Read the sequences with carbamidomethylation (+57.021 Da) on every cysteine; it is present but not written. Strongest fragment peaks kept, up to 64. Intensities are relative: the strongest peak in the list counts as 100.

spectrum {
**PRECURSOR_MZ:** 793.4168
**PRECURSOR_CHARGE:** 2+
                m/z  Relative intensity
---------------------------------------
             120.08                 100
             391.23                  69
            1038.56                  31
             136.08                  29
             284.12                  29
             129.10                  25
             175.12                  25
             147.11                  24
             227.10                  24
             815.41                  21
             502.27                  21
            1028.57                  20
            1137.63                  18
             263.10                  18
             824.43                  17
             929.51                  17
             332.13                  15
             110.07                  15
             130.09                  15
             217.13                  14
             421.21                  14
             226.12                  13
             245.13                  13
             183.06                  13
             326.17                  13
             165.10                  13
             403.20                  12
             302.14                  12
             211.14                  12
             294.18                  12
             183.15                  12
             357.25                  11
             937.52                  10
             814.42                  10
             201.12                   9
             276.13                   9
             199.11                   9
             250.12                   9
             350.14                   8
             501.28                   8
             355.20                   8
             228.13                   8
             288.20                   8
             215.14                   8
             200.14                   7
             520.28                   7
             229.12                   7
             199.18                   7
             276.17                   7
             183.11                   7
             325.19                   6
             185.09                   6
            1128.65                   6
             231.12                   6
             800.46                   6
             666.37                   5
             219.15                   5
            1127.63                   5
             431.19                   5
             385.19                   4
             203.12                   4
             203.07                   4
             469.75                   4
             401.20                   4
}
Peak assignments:
- 147.11: y1 +K
- 294.18: y2 +F
- 391.23: y3 +P
- 666.37: y5 +FQ
- 824.43: y7 +SA
- 937.52: y8 +L
- 1038.56: y9 +T
- 1137.63: y10 +V
- 263.10: b2 +FN(deam)
- 350.14: b3 +S
- 129.10: y1-18
- 130.09: y1-17
- 501.28: y4-18
- 502.27: y4-17
- 332.13: b3-18
- 431.19: b4-18
- 183.11: int. VT-18
- 201.12: int. VT
- 203.07: int. N(deam)S
- 215.14: int. TL
- 217.13: int. PF-28
- 226.12: int. QP
- 245.13: int. PF
- 276.13: int. FQ
- 284.12: int. N(deam)SV-18
- 302.14: int. N(deam)SV
- 401.20: int. N(deam)SVV
- 120.08: Imm-F
Candidate sequences: {"FN(deam)SVVTLSAFQPFK": 0.98}
Calculated mass: 1584.8188 Da; Matched intensity: 57%; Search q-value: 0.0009; Residues the ladder does not order: F1-N2, S8-A9, F10-Q11

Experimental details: Organisms in this study: Spodoptera frugiperda and Trichoplusia ni. Peptides were generated by digestion with trypsin. Note that fragments of known charge are reported as if singly charged.